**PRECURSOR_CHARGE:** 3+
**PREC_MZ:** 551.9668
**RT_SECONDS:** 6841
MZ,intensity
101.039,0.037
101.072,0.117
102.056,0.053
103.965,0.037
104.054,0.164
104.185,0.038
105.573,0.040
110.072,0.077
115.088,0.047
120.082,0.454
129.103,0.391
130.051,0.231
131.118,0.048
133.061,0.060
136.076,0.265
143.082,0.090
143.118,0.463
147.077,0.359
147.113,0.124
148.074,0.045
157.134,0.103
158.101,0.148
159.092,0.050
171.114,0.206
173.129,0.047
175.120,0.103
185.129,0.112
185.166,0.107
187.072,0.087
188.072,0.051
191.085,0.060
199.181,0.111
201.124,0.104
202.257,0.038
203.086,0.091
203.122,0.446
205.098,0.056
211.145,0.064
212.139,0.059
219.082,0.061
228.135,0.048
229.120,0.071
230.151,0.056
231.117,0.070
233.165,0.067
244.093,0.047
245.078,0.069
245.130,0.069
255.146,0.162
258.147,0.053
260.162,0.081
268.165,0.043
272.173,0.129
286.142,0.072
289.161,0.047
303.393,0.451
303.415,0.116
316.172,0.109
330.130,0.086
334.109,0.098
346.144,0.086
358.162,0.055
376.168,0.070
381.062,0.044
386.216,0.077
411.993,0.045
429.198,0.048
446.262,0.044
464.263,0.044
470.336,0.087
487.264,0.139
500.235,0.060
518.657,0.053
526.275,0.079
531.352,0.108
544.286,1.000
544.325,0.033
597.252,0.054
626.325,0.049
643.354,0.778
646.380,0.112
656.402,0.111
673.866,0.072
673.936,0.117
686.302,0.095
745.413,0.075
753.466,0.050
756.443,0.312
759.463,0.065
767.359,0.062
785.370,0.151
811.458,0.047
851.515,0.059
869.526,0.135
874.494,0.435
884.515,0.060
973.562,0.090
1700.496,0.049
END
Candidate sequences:
1. GLEEADAVLLVGTNPR (prob. 0.99)
Mods: none; Precursor error: +3.2 ppm; Intensity explained: 36%; Backbone bonds with an ion: 12 of 15; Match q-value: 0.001; Precursor neutral mass: 1652.879 Da; Termini: one end was not made by the enzyme; Residues whose order the peaks leave open: G1-L2, D6-A7
Explained peaks: 102.06 is E immonium | 143.12 is a2+ | 171.11 is b2+ | 175.12 is y1+ | 255.15 is y2-NH3+ | 258.15 is VGT internal | 272.17 is y2+ | 286.14 is DAV internal | 330.13 is EEA internal | 386.22 is y3+ | 429.20 is b4+ | 487.26 is y4+ | 500.24 is b5+ | 526.28 is y5-H2O+ | 544.29 is y5+ | 597.25 is b6-H2O+ | 626.33 is y6-NH3+ | 643.35 is y6+ | 686.30 is b7+ | 756.44 is y7+ | 767.36 is b8-H2O+ | 785.37 is b8+ | 851.52 is y8-H2O+ | 869.53 is y8+

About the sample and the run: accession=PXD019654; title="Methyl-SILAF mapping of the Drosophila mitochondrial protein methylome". The sample was obtained from Drosophila melanogaster. Digestion was done with trypsin. Frag. method: HCD.